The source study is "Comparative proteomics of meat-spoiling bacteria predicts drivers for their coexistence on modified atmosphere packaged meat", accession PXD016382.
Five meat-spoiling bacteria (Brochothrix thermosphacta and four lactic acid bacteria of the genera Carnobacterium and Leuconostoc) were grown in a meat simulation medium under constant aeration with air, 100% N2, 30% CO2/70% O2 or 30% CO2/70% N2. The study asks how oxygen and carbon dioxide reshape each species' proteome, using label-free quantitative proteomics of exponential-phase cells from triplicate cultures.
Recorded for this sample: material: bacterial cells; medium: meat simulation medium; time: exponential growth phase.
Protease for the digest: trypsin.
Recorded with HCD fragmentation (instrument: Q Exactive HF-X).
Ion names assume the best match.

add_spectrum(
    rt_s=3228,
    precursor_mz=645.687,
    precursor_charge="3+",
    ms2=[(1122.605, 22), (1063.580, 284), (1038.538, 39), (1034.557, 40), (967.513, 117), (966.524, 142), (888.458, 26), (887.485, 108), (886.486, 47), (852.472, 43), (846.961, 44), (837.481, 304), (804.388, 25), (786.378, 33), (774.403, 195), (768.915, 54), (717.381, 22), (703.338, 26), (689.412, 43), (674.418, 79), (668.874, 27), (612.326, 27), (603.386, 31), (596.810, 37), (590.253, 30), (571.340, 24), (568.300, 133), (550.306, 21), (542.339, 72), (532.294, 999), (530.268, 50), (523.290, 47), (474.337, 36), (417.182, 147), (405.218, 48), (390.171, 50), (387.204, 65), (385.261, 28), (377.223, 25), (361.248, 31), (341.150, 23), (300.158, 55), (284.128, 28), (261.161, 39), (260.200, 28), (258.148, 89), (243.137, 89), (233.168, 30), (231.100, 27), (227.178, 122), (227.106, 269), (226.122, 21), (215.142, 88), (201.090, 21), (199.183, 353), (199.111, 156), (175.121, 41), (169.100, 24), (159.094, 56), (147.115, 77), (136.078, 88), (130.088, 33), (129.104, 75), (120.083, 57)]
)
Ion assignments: {"175.121": "y1 +R", "387.204": "y3 +PD", "1122.605": "y10", "612.326": "y11^2+ +T", "668.874": "y12^2+ +L", "768.915": "y14^2+ +AE", "846.961": "y16^2+ +GV", "243.137": "b2 +IE", "300.158": "b3 +G", "215.142": "a2"}
Plausible peptides:
1. IEGVAELTGVEHSIIPDR (confidence 0.90)
Mods: none
Theoretical neutral mass: 1934.0109 Da
Explained intensity: 9%
Backbone bonds with an ion: 8 of 17
Species: Carnobacterium divergens
Residues the ladder does not order: I1-E2, A5-E6, G9-I15, P16-D17
Looks chimeric with: VGPADYFPALNK, 2+, precursor 646.35. Ions: y1 147.115, y2 261.161, y5 542.339, y6 689.412, y7 852.472, y9 1038.538